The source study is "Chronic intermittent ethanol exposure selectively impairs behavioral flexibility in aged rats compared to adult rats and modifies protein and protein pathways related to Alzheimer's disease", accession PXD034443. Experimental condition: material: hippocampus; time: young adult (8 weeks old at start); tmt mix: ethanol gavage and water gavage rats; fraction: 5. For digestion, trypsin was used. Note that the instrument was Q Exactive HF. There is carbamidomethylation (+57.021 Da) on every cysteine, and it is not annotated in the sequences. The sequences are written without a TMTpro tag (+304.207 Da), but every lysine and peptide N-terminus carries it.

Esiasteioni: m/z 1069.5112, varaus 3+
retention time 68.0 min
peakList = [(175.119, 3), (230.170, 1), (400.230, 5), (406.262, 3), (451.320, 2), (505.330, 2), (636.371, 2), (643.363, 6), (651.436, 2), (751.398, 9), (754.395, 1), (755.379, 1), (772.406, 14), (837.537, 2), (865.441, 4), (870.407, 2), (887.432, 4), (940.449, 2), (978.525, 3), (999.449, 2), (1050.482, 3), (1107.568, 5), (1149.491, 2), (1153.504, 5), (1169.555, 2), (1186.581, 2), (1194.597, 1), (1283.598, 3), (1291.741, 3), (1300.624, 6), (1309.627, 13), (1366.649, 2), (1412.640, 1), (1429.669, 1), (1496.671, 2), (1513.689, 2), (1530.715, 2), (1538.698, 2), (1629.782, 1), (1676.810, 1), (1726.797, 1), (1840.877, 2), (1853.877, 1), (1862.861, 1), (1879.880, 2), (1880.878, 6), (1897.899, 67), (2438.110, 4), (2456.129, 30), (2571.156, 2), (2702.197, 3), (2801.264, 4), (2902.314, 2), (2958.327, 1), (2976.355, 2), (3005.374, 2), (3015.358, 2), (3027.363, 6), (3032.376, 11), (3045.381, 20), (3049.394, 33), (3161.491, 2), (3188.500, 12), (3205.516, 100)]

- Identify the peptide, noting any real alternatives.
  TVMDGGLESDGPNVTENGLEDESRPQR (confident)

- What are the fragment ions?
  175.119 = y1, 400.230 = y3, 643.363 = y5, 772.406 = y6, 887.432 = y7, 1186.581 = y10, 1300.624 = y11, 1429.669 = y12, 1530.715 = y13, 1629.782 = y14, 1840.877 = y16, 1897.899 = y17, 1050.482 = y19^2, 2456.129 = y23, 2571.156 = y24, 2702.197 = y25, 2801.264 = y26, 406.262 = b1, 505.330 = b2, 636.371 = b3, 751.398 = b4, 865.441 = b6, 978.525 = b7, 1107.568 = b8, 1194.597 = b9, 1309.627 = b10, 1366.649 = b11, 1676.810 = b14, 754.395 = y6-H2O, 755.379 = y6-NH3, 870.407 = y7-NH3, 999.449 = y8-NH3, 1169.555 = y10-NH3, 1283.598 = y11-NH3, 1412.640 = y12-NH3, 1513.689 = y13-NH3, 1726.797 = y15-NH3, 1879.880 = y17-H2O, 1880.878 = y17-NH3, 940.449 = y17-H2O^2, 2438.110 = y23-H2O, 3015.358 = b26-NH3